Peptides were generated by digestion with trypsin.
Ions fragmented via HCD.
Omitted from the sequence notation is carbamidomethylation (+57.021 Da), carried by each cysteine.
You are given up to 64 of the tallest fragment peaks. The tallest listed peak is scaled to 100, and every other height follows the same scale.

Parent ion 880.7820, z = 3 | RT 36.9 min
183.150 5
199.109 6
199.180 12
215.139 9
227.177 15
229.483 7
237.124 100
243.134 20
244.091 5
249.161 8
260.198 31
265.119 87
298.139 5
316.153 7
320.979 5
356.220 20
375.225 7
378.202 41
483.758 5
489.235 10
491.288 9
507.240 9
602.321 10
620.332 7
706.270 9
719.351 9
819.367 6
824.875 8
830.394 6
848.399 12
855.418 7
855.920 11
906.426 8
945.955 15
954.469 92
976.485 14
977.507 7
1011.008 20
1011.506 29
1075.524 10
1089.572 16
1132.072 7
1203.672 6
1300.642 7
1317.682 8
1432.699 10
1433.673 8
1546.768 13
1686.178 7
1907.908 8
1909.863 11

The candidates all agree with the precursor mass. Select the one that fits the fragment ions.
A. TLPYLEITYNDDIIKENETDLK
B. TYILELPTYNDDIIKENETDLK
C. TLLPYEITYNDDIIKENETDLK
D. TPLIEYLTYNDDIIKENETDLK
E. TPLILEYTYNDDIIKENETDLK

B
Tally of matched b and y ions: 11 for A, 19 for B, 11 for C, 11 for D and 11 for E.

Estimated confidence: 0.99
Fragment annotation: 260.198: y2, 375.225: y3, 719.351: y6, 848.399: y7, 976.485: y8, 1089.572: y9, 1317.682: y11, 1432.699: y12, 1546.768: y13, 855.418: y14^2, 1907.908: y16, 954.469: y16^2, 1011.008: y17^2, 1075.524: y18^2, 1132.072: y19^2, 265.119: b2, 378.202: b3, 491.288: b4, 620.332: b5, 830.394: y7-18, 1300.642: y11-17, 945.955: y16-17^2, 602.321: b5-18, 237.124: a2, 199.109: PT internal, 199.180: IL-28 internal, 215.139: LE-28 internal, 227.177: IL internal, 243.134: LE internal, 244.091: EN internal, 356.220: ILE internal, 706.270: PTYNDD internal, 855.920: y14^2 13C, 1011.506: y17^2 13C